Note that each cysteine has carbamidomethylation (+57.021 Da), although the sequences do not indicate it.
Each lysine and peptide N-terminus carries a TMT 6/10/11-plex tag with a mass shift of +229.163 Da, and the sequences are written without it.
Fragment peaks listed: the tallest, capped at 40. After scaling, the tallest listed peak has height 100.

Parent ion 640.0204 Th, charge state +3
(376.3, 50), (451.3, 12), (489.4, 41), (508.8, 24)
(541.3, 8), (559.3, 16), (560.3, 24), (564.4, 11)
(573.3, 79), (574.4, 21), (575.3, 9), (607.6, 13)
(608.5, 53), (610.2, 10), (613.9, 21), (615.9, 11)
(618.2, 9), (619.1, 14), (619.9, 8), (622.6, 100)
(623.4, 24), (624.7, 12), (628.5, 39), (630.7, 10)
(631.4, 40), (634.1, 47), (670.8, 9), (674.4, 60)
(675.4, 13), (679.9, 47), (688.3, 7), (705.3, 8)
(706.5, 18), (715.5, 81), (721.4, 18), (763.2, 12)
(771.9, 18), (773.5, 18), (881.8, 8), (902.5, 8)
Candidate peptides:
* TFQ(+0.98)GHTNEVNAIK | possible
* TFQGHTN(+0.98)EVNAIK | possible
The site of the modification is ambiguous.
Measured neutral mass: 1917.039 Da
Annotation, taking the likeliest candidate:
622.6	b9^2+
715.5	b11^2+
573.3	b8^2+
674.4	y4
376.3	y1
679.9	b10^2+
634.1	precursor-18^3+
489.4	y2
508.8	y7^2+ or b7^2+
560.3	y3
613.9	b9-18^2+
771.9	b12^2+
773.5	y5
706.5	b11-18^2+
559.3	y8^2+
675.4	y4 M+1
564.4	b8-18^2+
670.8	b10-18^2+
902.5	y6 or b6

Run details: Source species: Homo sapiens. Experimental condition: run type: fraction series; strain: Jurkat; material: cells; health: T-cell acute lymphoblastic leukemia cell line; time: 4 hours; tmt channels: vehicle (DMSO) x3, ALV1 1 µM, ALV2 1 µM; fraction: 1. The digesting enzyme was trypsin. Instrument: Orbitrap Fusion Lumos (fragmentation by CID). The fragment scans are low resolution (about ±0.5 m/z).